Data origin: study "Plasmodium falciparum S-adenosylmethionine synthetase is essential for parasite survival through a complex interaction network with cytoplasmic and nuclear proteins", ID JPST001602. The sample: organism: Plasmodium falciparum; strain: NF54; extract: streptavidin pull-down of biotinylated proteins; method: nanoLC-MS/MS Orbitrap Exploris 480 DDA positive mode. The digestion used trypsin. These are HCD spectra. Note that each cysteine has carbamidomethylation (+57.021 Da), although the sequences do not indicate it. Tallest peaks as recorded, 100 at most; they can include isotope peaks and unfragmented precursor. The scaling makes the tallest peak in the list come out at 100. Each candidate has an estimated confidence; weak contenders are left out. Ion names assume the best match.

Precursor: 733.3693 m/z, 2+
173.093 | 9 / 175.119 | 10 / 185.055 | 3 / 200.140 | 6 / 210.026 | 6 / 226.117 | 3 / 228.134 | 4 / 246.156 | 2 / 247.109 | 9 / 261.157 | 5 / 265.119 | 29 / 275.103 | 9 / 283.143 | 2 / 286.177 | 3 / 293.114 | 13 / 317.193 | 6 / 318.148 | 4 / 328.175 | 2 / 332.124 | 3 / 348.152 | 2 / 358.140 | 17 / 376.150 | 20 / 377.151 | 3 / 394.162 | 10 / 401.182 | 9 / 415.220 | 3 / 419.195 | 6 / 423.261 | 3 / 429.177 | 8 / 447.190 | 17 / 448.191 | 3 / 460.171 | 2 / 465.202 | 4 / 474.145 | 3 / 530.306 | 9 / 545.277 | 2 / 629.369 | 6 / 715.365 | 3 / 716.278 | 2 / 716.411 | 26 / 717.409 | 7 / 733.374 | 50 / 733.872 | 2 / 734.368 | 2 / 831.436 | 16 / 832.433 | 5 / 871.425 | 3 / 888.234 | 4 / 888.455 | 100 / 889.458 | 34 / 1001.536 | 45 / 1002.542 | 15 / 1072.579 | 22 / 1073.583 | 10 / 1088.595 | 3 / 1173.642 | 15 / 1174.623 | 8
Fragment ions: 175.119 (y1+ +R), 246.156 (y2+ +A), 317.193 (y3+ +A), 530.306 (y5+ +NV), 629.369 (y6+ +V), 716.411 (y7+ +S), 831.436 (y8+ +D), 888.455 (y9+ +G), 1001.536 (y10+ +L), 1072.579 (y11+ +A), 1173.642 (y12+ +T), 293.114 (b2+ +EY), 394.162 (b3+ +T), 465.202 (b4+ +A), 871.425 (y9-NH3+), 275.103 (b2-H2O+), 376.150 (b3-H2O+), 447.190 (b4-H2O+), 265.119 (a2+), 733.374 (precursor++), 173.093 (internal-TA), 286.177 (internal-TAL), 377.151 (b3-H2O+ M+1), 448.191 (b4-H2O+ M+1), 717.409 (y7+ M+1), 733.872 (precursor++ M+1), 734.368 (precursor++ M+2), 832.433 (y8+ M+1), 889.458 (y9+ M+1), 1002.542 (y10+ M+1), 1073.583 (y11+ M+1)
Top candidate: EYTALGDSVNVAAR
Match probability: 99%
PTMs: none
Chemical formula: C62H100N18O23
Calculated monoisotopic mass: 1464.7209 Da
Mass error: +2.2 ppm
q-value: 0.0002
Neutral mass: 1464.724 Da
Order taken from the database: E1-Y2, N10-V11